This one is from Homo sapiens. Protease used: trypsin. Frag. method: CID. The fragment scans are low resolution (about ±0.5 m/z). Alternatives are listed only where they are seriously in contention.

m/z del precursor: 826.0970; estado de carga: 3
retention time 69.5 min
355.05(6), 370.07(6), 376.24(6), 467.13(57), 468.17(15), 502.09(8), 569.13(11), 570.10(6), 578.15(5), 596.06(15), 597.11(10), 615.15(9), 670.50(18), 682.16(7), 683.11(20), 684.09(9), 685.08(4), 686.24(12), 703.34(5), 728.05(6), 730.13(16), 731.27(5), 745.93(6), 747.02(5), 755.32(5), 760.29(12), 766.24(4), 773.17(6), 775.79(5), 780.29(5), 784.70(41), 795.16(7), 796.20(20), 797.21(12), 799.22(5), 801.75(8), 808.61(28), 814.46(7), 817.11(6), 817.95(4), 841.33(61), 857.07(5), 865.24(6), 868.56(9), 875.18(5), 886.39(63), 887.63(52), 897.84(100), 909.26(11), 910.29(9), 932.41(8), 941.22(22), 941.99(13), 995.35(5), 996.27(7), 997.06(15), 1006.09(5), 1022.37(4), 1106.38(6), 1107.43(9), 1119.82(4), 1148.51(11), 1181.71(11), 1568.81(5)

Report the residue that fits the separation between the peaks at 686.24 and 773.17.
The gap amounts to 86.93; the matching residue is serine (S) at residue mass 87.03.

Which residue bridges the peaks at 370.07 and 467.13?
Here the gap is 97.06, a match for proline (P) with its residue mass of 97.05.

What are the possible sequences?
(+229.16)-VEEVSLPEQVDIIISEPMGY (prob. 99%)

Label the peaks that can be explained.
370.07 (y3), 467.13 (y4), 468.17 (y4 iso1), 569.13 (b3-H2O), 578.15 (y5-H2O), 596.06 (y5), 670.50 (b10^2+), 683.11 (y6), 684.09 (y6 iso1), 686.24 (b4), 755.32 (b5-H2O), 773.17 (b5), 784.70 (b12^2+), 796.20 (y7), 797.21 (y7 iso1), 841.33 (b13^2+), 886.39 (b6), 897.84 (b14^2+), 909.26 (y8), 941.22 (b15^2+), 1022.37 (y9), 1148.51 (b19^2+)

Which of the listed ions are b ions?
b4, b5, b6, b10, b12, b13, b14, b15 and b19.